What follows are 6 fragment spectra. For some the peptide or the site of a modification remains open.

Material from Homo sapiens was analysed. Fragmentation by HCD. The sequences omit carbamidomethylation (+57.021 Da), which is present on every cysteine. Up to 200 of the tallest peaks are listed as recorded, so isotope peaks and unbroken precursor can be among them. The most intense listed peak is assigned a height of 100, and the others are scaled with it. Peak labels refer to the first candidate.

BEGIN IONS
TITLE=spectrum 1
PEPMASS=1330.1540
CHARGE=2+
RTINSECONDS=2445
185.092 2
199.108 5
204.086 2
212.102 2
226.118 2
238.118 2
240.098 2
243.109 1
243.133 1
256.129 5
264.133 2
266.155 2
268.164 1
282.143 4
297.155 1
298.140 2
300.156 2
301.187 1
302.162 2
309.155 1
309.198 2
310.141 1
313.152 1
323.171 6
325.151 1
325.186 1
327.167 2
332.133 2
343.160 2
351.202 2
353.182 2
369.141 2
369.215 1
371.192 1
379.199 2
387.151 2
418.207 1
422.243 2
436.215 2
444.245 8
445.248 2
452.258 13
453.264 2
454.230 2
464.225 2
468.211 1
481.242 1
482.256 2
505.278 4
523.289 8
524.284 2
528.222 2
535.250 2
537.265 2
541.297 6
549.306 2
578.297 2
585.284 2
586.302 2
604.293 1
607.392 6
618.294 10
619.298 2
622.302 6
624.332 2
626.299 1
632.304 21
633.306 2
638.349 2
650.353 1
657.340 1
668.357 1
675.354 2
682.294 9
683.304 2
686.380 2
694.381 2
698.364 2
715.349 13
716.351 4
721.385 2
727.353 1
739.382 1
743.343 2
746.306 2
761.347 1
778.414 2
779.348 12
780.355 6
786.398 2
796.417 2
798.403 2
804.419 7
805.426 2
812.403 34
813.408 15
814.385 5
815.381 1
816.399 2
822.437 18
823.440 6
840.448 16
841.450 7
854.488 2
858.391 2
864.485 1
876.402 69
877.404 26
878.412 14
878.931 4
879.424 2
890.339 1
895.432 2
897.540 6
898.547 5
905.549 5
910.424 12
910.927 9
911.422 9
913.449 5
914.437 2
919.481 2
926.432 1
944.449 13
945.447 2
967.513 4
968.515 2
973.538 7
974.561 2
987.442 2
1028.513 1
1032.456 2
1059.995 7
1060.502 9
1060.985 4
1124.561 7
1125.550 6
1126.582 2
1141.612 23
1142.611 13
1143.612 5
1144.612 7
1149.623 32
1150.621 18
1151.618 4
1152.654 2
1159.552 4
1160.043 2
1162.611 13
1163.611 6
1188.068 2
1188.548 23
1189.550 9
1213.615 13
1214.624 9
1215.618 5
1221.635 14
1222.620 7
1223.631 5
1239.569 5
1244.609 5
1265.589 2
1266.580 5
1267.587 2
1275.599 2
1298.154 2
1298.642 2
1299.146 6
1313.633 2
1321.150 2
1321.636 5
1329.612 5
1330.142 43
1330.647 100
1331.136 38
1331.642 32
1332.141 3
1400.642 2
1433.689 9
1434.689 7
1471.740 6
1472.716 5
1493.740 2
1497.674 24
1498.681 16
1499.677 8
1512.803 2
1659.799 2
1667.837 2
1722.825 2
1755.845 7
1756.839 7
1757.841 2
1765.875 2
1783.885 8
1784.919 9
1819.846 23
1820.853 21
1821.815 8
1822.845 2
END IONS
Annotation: 528.222: y4; 682.294: y6; 779.348: y7; 876.402: y8; 1188.548: y11; 1400.642: y13; 1497.674: y14; 1819.846: y17; 910.424: y17 2+; 1059.995: y20 2+; 541.297: b6; 638.349: b7; 840.448: b9; 1162.611: b12; 1471.740: b15; 1783.885: b18; 464.225: y4-CH4SO; 618.294: y6-CH4SO; 715.349: y7-CH4SO; 812.403: y8-CH4SO; 987.442: y9-NH3; 1239.569: y12-CH4SO; 1755.845: y17-CH4SO; 268.164: b3-H2O; 325.186: b4-H2O; 422.243: b5-H2O; 523.289: b6-H2O; 721.385: b8-H2O; 822.437: b9-H2O; 919.481: b10-H2O; 1144.612: b12-H2O; 1765.875: b18-H2O; 1321.150: precursor-H2O 2+; 1321.636: precursor-NH3 2+; 1330.142: precursor 2+; 238.118: internal-GPT-H2O; 256.129: internal-GPT; 282.143: internal-TPT-H2O; 300.156: internal-TPT; 310.141: internal-PPD; 313.152: internal-PSQ; 323.171: internal-PPQ; 353.182: internal-GPTP; 369.215: internal-TLGP; 535.250: internal-PQPPD; 632.304: internal-PPQPPD; 619.298: y6-CH4SO 13C; 633.306: internal-PPQPPD 13C; 716.351: y7-CH4SO 13C; 780.355: y7 13C; 813.408: y8-CH4SO 13C; 823.440: b9-H2O 13C; 841.450: b9 13C; 877.404: y8 13C; 878.412: y8 13C2; 910.927: y17 2+ 13C; 911.422: y17 2+ 13C2; 1060.502: y20 2+ 13C; 1163.611: b12 13C; 1189.550: y11 13C; 1330.647: precursor 2+ 13C; 1498.681: y14 13C; 1499.677: y14 13C2; 1756.839: y17-CH4SO 13C; 1757.841: y17-CH4SO 13C2; 1820.853: y17 13C
Interpretation: ATLGPTPTTPPQPPDPSQPPPGPM[Oxidation]QH [highly likely, 90%]
Monoisotopic mass: 2658.2748 Da; Protein match: E3 ubiquitin-protein ligase PPP1R11 (PPP1R11, O60927)

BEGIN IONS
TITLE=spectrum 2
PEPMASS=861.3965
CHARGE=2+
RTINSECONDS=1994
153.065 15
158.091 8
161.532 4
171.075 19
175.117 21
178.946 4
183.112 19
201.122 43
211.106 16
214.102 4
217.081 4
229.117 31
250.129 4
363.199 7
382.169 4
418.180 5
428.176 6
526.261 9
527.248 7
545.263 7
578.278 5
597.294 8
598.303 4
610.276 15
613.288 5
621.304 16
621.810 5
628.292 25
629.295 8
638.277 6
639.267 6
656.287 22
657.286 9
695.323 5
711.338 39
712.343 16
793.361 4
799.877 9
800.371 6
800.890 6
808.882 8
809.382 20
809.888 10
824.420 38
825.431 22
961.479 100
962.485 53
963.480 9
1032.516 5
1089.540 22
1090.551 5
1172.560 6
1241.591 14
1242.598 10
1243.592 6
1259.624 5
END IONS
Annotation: 175.117: y1; 363.199: y3; 526.261: y4; 597.294: y5; 711.338: y6; 824.420: y7; 961.479: y8; 1032.516: y9; 1089.540: y10; 158.091: y1-NH3; 610.276: y11-NH3 2+; 598.303: y5 13C; 712.343: y6 13C; 962.485: y8 13C; 963.480: y8 13C2; 1090.551: y10 13C
Interpretation: EIENM[Oxidation]GAHLNAYTSR [almost certain, 99%]
Monoisotopic mass: 1720.7839 Da; Protein match: Mitochondrial-processing peptidase subunit beta (PMPCB, O75439)

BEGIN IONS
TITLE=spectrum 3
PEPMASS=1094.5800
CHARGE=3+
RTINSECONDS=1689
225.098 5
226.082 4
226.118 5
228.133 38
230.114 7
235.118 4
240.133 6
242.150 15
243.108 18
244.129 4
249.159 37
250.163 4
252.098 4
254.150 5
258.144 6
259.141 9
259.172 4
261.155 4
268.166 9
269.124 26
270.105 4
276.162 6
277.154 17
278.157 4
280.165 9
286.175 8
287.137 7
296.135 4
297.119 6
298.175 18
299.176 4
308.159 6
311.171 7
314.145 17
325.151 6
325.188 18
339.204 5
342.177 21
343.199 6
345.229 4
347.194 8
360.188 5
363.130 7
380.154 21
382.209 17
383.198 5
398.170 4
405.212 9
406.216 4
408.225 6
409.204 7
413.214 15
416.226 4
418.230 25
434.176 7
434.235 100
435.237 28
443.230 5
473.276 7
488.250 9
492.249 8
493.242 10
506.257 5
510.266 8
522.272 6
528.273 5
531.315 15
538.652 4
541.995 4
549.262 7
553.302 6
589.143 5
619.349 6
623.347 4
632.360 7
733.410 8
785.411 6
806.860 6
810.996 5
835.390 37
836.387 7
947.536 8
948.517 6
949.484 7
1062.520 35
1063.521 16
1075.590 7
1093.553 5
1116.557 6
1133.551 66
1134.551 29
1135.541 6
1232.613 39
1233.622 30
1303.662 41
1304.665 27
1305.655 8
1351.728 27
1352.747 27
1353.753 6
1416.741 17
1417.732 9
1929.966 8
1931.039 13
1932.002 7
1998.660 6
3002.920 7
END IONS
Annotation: 276.162: y2; 434.235: y4; 549.262: y5; 835.390: y8; 1062.520: y10; 1133.551: y11; 1232.613: y12; 1303.662: y13; 1416.741: y14; 1929.966: y19; 259.141: y2-NH3; 416.226: y4-H2O; 1116.557: y21-NH3 2+; 242.150: internal-AVA; 268.166: internal-ATL-H2O; 286.175: internal-ATL; 314.145: internal-QNA; 342.177: internal-VQN; 413.214: internal-VQNA; 435.237: y4 13C; 836.387: y8 13C; 1063.521: y10 13C; 1134.551: y11 13C; 1233.622: y12 13C; 1304.665: y13 13C
Interpretation: VTISVDGVVYYRVQNATLAVANITNADSATR [highly likely, 90%]
Monoisotopic mass: 3280.7052 Da; Protein match: Stomatin (STOM, P27105)

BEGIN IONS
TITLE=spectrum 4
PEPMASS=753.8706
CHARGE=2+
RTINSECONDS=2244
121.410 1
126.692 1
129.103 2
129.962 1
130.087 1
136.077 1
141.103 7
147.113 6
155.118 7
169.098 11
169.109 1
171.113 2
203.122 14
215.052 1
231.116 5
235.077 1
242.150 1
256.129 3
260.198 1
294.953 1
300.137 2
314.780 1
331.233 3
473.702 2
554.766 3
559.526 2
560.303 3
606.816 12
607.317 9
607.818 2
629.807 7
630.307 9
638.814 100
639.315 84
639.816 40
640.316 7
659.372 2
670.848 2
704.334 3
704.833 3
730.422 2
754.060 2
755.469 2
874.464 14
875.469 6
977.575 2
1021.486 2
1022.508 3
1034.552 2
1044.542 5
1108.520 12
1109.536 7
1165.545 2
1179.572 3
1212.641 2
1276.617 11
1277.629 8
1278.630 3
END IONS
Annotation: 147.113: y1; 260.198: y2; 331.233: y3; 560.303: y5; 659.372: y6; 874.464: y9; 1021.486: y10; 1108.520: y11; 554.766: y11 2+; 1179.572: y12; 1276.617: y13; 638.814: y13 2+; 704.334: y14 2+; 231.116: b2; 129.103: y1-H2O; 130.087: y1-NH3; 606.816: y13-CH4SO 2+; 629.807: y13-H2O 2+; 630.307: y13-NH3 2+; 203.122: a2; 141.103: internal-PA-CO; 169.098: internal-PA; 171.113: internal-AV; 235.077: internal-SM[Oxidation]; 256.129: internal-PAS; 300.137: internal-MPA; 607.317: y13-CH4SO 2+ 13C; 607.818: y13-CH4SO 2+ 13C2; 639.315: y13 2+ 13C; 639.816: y13 2+ 13C2; 640.316: y13 2+ 13C3; 704.833: y14 2+ 13C; 875.469: y9 13C; 1277.629: y13 13C; 1278.630: y13 13C2
Interpretation: VMPASM[Oxidation]GSAVNDALK [almost certain, 99%]
Monoisotopic mass: 1505.7218 Da; Protein match: Homeobox protein Meis2 (MEIS2, O14770)

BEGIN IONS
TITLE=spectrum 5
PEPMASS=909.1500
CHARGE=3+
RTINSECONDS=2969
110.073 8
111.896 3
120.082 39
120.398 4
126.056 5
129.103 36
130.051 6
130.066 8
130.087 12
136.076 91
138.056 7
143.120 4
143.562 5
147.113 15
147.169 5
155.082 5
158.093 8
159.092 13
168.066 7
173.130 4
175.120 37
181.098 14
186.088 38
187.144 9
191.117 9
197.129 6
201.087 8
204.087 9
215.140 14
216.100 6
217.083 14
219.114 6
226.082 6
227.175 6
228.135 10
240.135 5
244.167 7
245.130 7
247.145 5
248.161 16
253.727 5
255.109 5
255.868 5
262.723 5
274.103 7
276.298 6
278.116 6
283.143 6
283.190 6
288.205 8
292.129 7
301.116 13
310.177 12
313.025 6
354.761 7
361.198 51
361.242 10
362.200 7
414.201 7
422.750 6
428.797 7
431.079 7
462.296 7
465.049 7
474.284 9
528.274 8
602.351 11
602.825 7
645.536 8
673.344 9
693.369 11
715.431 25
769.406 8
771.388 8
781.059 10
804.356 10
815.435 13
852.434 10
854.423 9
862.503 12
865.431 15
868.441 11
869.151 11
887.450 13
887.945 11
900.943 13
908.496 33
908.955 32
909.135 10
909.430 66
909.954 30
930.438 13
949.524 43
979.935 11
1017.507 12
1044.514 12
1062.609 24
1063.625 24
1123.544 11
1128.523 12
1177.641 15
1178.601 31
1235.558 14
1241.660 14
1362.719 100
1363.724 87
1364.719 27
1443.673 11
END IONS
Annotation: 175.120: y1; 288.205: y2; 474.284: y3; 602.351: y4; 715.431: y5; 862.503: y6; 949.524: y7; 1062.609: y8; 1177.641: y9; 1362.719: y11; 158.093: y1-NH3; 673.344: y11-NH3 2+; 301.116: internal-NAD; 414.201: internal-GNLE; 110.073: imm H; 120.082: imm F; 159.092: imm W; 1363.724: y11 13C; 1364.719: y11 13C2
Interpretation: VVMGNLEIVLTGHNADLSFLQWIR [highly likely, 90%]
Monoisotopic mass: 2724.4421 Da; Protein match: Receptor tyrosine-protein kinase erbB-3 (ERBB3, P21860)

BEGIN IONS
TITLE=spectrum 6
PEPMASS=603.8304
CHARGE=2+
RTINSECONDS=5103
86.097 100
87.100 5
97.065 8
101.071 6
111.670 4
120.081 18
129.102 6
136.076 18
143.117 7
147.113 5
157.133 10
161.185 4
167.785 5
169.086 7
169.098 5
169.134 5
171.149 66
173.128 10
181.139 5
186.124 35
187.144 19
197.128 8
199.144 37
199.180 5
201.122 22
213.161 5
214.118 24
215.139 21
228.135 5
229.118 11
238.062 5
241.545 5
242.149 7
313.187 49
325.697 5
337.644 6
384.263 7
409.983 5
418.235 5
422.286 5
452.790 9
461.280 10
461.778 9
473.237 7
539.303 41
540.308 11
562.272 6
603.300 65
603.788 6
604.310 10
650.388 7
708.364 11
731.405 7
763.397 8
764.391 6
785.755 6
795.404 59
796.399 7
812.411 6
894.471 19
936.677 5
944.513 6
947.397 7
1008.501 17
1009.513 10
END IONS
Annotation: 147.113: y1; 129.102: y1-H2O; 101.071: imm Q; 136.076: imm Y
Interpretation: [Acetyl]-RNVKQQYTK [about even, 45%] or VVNVSSIM[Oxidation]SVR [less likely, 15%] or something else [about even, 40%]